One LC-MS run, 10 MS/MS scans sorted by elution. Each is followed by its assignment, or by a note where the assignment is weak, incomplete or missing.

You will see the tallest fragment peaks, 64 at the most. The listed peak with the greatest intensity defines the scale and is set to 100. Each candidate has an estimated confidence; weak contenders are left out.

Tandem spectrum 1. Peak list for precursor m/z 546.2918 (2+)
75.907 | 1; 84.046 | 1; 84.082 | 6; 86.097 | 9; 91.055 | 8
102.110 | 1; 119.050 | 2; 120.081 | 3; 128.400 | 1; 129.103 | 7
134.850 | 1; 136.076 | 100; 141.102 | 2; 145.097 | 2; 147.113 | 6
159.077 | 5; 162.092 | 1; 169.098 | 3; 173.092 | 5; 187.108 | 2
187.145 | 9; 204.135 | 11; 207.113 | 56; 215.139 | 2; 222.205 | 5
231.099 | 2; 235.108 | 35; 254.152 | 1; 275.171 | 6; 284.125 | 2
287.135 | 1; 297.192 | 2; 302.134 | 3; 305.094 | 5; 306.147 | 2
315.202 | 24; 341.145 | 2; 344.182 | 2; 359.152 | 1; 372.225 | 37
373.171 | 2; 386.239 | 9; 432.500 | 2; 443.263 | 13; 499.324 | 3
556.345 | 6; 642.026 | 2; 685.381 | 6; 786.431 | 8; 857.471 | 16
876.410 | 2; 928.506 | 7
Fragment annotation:
* 84.08 = immonium K-17
* 86.10 = immonium L/I
* 129.10 = y1-18
* 136.08 = immonium Y
* 141.10 = internal AP-28
* 145.10 = internal AT-28
* 147.11 = y1
* 169.10 = internal AP
* 173.09 = internal AT
* 207.11 = a2
* 235.11 = b2
* 297.19 = y3-18
* 306.15 = b3
* 315.20 = y3
* 386.24 = y4
* 499.32 = y5
* 685.38 = y6
* 786.43 = y7
* 857.47 = y8
* 928.51 = y9
Shortlist:
1. YAATE[Carbamidomethyl]IAPAK | 0.45
2. YAATEIAPAK[Carbamidomethyl] | 0.10
The site of the modification is ambiguous.

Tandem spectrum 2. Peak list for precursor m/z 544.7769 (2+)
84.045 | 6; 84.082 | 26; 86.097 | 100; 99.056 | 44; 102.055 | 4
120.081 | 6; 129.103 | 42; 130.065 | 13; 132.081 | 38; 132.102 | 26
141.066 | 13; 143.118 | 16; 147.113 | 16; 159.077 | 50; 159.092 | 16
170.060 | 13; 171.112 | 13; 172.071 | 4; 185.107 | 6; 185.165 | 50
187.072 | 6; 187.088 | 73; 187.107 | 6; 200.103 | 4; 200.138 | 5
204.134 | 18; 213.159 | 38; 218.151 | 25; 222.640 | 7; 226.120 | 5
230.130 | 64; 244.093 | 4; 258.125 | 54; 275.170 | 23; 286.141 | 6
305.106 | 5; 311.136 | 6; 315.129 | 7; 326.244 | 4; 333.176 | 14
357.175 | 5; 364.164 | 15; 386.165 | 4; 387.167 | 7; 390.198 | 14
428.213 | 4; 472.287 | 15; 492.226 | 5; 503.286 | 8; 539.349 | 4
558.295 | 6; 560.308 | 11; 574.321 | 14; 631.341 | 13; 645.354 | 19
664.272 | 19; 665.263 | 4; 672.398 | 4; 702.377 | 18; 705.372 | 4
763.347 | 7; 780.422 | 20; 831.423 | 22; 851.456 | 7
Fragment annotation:
* 84.05 = immonium E-18
* 84.08 = immonium K-17
* 86.10 = immonium L/I
* 102.06 = immonium E
* 129.10 = y1-18
* 147.11 = y1
* 159.09 = immonium W
* 200.10 = internal AAG
* 200.14 = y2-18
* 218.15 = y2
* 230.13 = a2
* 258.13 = b2
* 357.18 = internal ID[Carbamidomethyl]A
* 387.17 = b3
* 390.20 = y3
* 503.29 = y4
* 560.31 = y5
* 631.34 = y6
* 702.38 = y7
* 831.42 = y8
Shortlist:
1. AWEAAGID[Carbamidomethyl]AK | 0.70

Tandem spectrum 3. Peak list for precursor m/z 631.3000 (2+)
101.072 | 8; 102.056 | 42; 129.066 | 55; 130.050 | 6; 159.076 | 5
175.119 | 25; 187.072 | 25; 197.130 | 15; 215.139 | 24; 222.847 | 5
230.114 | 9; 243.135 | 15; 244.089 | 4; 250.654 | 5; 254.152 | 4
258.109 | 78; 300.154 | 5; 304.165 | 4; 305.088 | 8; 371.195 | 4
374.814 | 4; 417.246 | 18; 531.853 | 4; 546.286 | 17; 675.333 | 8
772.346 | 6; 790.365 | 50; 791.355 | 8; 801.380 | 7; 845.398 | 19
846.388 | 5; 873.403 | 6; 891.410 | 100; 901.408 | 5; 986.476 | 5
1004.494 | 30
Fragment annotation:
* 101.07 = a2
* 102.06 = immonium E
* 129.07 = b2
* 159.08 = internal GE-28
* 175.12 = y1
* 187.07 = internal GE
* 197.13 = internal LT-18
* 215.14 = internal LT
* 230.11 = a3
* 243.14 = internal EL
* 258.11 = b3
* 300.15 = internal GEL
* 304.17 = y2
* 371.20 = b4
* 417.25 = y3
* 546.29 = y4
* 675.33 = y5
* 772.35 = y6-18
* 790.37 = y6
* 873.40 = y7-18
* 891.41 = y7
* 986.48 = y8-18
* 1004.49 = y8
Shortlist:
1. AGELTS[Formyl]EELER | 0.90
Chemical formula: C51H84N14O23
Matched intensity: 87%
Species: Sordaria macrospora

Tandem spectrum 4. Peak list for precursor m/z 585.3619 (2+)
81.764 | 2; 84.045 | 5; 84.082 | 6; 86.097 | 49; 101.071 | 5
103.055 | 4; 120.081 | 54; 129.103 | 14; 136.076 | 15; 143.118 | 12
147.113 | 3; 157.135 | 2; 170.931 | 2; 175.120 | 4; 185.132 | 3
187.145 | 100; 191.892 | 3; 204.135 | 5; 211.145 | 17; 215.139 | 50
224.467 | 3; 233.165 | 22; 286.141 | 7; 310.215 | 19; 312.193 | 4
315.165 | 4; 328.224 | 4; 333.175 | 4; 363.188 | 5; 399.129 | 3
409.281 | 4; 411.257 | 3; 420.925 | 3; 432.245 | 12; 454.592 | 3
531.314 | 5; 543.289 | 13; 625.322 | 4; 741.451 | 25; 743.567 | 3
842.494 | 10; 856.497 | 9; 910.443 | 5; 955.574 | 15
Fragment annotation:
* 84.08 = immonium K-17
* 86.10 = immonium L/I
* 129.10 = y1-18
* 147.11 = y1
* 187.15 = a2
* 211.15 = internal PL
* 215.14 = b2
* 286.14 = internal VE[Carbamidomethyl]
* 310.22 = b3-18
* 312.19 = internal LTP
* 315.17 = y2-18
* 328.22 = b3
* 333.18 = y2
* 409.28 = internal PLVV
* 411.26 = b4-18
* 432.25 = y3
* 531.31 = y4
* 741.45 = y6
* 842.49 = y7
* 955.57 = y8
Shortlist:
1. TLLTPLVVE[Carbamidomethyl]K | 0.75

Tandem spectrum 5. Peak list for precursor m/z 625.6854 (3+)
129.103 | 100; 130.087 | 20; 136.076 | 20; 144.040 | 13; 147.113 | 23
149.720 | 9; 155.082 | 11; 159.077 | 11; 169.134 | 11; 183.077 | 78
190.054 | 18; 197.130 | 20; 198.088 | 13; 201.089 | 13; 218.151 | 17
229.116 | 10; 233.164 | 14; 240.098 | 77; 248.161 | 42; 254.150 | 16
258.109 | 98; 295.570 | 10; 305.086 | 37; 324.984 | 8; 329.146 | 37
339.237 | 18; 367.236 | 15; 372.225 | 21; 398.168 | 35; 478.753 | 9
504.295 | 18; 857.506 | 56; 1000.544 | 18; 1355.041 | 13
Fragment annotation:
* 129.10 = y1-18
* 130.09 = y1-17
* 147.11 = y1
* 159.08 = internal TG
* 169.13 = internal VP-28
* 183.08 = b2-18
* 197.13 = internal VP
* 201.09 = b2
* 240.10 = b3-18
* 248.16 = y2
* 254.15 = internal PVG
* 258.11 = b3
* 329.15 = b4
* 367.24 = internal PVGI
* 398.17 = b5-18
* 504.30 = internal PVGIH
* 857.51 = y8
Shortlist:
1. [Formyl]-ATGASVPVGIHPSNVVITK | 0.40

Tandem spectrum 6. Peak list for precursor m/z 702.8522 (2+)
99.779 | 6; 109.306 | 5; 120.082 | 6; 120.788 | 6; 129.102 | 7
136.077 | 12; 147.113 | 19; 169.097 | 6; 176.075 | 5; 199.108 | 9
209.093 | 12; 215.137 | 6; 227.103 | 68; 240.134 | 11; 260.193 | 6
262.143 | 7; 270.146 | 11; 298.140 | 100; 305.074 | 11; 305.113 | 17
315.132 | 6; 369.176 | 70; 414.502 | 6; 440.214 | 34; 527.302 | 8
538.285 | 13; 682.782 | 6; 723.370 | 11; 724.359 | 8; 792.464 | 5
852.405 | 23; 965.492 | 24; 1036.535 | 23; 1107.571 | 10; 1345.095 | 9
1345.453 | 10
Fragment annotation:
* 129.10 = y1-18
* 136.08 = immonium Y
* 147.11 = y1
* 169.10 = internal PA
* 199.11 = a2
* 209.09 = b2-18
* 227.10 = b2
* 240.13 = internal PAA
* 262.14 = y2
* 270.15 = a3
* 298.14 = b3
* 315.13 = internal EGQ
* 369.18 = b4
* 440.21 = b5
* 538.29 = y4
* 723.37 = y6
* 852.41 = y7
* 965.49 = y8
* 1036.54 = y9
* 1107.57 = y10
Shortlist:
1. [Formyl]-TPAAAIEGQYIDK | 0.90
Chemical formula: C62H97N15O22
Matched intensity: 80%
Species: Sordaria macrospora

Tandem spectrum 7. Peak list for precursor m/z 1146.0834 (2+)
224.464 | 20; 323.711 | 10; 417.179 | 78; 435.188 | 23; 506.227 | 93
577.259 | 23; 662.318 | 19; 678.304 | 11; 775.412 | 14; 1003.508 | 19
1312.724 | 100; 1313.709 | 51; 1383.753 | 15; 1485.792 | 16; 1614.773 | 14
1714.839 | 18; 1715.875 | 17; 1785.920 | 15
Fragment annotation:
* 417.18 = b4-18
* 435.19 = b4
* 506.23 = b5
* 577.26 = b6
* 662.32 = y6
* 678.30 = b7
* 775.41 = y7
* 1003.51 = y9
* 1312.72 = y12
* 1383.75 = y13
* 1785.92 = y17
Shortlist:
1. [Formyl]-YVSGAATETAPVIDLLSHGYAK | 0.40

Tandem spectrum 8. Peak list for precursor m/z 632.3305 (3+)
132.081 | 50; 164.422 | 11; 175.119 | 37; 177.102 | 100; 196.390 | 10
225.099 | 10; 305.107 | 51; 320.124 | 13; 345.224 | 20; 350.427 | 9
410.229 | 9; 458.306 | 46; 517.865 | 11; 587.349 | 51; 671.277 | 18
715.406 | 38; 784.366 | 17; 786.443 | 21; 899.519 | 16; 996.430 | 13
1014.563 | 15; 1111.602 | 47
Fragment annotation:
* 175.12 = y1
* 177.10 = a1
* 320.12 = b2
* 345.22 = y3
* 458.31 = y4
* 587.35 = y5
* 671.28 = b5
* 715.41 = y6
* 784.37 = b6
* 786.44 = y7
* 899.52 = y8
* 996.43 = b8
* 1014.56 = y9
* 1111.60 = y10
Shortlist:
1. [Carbamidomethyl]-FDVDHLPDLAQELGIR | 0.45
2. FD[Carbamidomethyl]VDHLPDLAQELGIR | 0.30
The site of the modification is ambiguous.

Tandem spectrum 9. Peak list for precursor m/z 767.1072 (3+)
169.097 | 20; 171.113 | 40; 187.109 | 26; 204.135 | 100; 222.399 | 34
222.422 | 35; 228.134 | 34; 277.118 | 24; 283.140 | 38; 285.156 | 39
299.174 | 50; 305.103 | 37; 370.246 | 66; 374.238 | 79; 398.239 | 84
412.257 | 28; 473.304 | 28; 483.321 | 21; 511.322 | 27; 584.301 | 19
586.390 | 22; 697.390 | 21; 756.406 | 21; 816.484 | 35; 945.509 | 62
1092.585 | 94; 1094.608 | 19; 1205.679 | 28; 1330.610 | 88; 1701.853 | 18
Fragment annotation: nothing assigned
Shortlist: no peptide assigned

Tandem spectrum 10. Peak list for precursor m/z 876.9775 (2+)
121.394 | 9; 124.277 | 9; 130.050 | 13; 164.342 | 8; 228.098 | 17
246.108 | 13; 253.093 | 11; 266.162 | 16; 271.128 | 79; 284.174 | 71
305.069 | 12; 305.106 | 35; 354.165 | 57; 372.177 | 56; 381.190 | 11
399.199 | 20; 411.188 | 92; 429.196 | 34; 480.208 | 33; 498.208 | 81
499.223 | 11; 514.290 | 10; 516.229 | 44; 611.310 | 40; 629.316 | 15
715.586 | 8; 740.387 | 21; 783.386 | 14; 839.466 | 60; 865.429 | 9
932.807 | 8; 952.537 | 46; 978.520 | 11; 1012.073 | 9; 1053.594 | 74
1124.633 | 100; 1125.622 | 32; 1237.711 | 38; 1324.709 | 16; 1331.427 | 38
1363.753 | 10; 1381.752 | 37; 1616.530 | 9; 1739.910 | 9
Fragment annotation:
* 228.10 = internal TGS-18
* 246.11 = internal TGS
* 253.09 = internal DH
* 266.16 = y2-18
* 271.13 = b2
* 284.17 = y2
* 354.17 = b3-18
* 372.18 = b3
* 381.19 = y3-18
* 399.20 = y3
* 411.19 = b4-18
* 429.20 = b4
* 516.23 = b5
* 611.31 = b6-18
* 629.32 = b6
* 740.39 = y6
* 783.39 = b8-18
* 839.47 = y7
* 952.54 = y8
* 1053.59 = y9
* 1124.63 = y10
* 1237.71 = y11
* 1363.75 = y13-18
* 1381.75 = y13
Shortlist:
1. [Formyl]-LETGSLATIVEIVDHK | 0.90
Chemical formula: C77H129N19O27
Matched intensity: 73%
Species: Sordaria macrospora

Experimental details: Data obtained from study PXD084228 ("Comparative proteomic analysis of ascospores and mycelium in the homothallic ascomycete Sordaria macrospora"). The material is from Sordaria macrospora. The sample: genotype: wild type; medium: SWG medium. Proteins were subjected to digestion with trypsin. Acquisition details: instrument Q Exactive HF, fragmentation HCD.